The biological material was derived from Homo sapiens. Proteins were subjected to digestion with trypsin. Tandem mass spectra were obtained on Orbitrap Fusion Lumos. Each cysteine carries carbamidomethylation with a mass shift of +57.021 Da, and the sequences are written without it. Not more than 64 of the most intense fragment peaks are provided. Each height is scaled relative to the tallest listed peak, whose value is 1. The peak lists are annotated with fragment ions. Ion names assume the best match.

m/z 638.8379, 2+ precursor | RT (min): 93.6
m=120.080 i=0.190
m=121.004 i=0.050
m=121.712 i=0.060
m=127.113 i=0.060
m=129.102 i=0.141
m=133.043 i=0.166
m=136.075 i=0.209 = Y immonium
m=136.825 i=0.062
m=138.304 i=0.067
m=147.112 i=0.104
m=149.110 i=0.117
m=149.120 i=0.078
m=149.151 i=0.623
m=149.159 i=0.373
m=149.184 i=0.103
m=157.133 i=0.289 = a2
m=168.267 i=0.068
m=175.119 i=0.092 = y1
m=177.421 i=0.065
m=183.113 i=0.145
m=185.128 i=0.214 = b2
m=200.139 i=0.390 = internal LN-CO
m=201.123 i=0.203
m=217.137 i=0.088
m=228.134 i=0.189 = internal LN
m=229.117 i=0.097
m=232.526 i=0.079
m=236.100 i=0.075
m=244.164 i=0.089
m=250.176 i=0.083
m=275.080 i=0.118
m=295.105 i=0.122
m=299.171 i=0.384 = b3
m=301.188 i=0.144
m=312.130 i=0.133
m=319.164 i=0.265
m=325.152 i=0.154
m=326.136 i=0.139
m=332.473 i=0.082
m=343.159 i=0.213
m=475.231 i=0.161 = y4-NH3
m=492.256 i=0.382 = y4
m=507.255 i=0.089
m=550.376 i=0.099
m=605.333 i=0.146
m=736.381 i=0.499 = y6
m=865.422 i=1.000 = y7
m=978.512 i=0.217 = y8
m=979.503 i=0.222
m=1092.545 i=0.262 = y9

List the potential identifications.
ALNIEMLPGYR
Chance of being right: 0.99
Other contenders: none

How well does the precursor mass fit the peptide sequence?
Taking 638.8395 as the calculated m/z, the error equals -2.6 ppm.

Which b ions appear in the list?
b2 and b3.

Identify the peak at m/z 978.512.
The ion y8 accounts for m/z 978.512: the last 8 residues (IEMLPGYR), charge 1+.